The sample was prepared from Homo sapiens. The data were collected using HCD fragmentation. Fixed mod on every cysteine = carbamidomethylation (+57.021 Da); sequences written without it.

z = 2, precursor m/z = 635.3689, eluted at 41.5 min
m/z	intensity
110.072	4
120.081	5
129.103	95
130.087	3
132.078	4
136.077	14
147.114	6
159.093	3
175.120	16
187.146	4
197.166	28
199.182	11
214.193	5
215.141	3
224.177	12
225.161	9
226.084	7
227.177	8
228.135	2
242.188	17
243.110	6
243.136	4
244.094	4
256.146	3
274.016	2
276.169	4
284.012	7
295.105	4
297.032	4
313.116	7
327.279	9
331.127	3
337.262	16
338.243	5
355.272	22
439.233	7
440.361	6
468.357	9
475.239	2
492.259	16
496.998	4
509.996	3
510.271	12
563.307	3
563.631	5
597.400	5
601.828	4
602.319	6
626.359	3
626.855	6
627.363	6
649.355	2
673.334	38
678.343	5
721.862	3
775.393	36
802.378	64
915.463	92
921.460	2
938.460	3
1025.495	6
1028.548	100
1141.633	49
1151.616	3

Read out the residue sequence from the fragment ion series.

In neutral form, the 2+ precursor at m/z 635.3689 has a mass of 1268.723 Da.

The y-ion series, read from the C-terminus, with a start of 19.018 (water plus a proton):
y1 175.120: +156.102 = R
y2 276.169: +101.049 = T
y3 439.233: +163.064 = Y
y4 510.271: +71.038 = A
y5 673.334: +163.063 = Y
y6 802.378: +129.044 = E
y7 915.463: +113.085 = L/I
y8 1028.548: +113.085 = L/I
y9 1141.633: +113.085 = L/I
From the end of the y ladder to the whole peptide (MH+): 128.10 = K

b series, read from the N-terminus, starting from a proton (1.007):
b2 242.188: +241.181 = a gap that could be K + L/I
b3 355.272: +113.084 = L/I
b4 468.357: +113.085 = L/I
b5 597.400: +129.043 = E

The peptide that matches is KLIIEYAYTR, with a calculated mass of 1268.713 Da. The steps do not tell L from I, so the letters chosen there are not shown by the ladders.

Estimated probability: 0.99
Assigned peaks:
175.120	y1
276.169	y2
439.233	y3
510.271	y4
673.334	y5
802.378	y6
915.463	y7
1028.548	y8
1141.633	y9
242.188	b2
355.272	b3
468.357	b4
597.400	b5
492.259	y4-H2O
224.177	b2-H2O
225.161	b2-NH3
337.262	b3-H2O
338.243	b3-NH3
214.193	a2
327.279	a3
440.361	a4
626.359	precursor-H2O^2
626.855	precursor-NH3^2
199.182	int. LI-CO
215.141	int. IE-CO
227.177	int. LI
243.136	int. IE
136.077	imm Y
627.363	precursor-NH3^2 iso1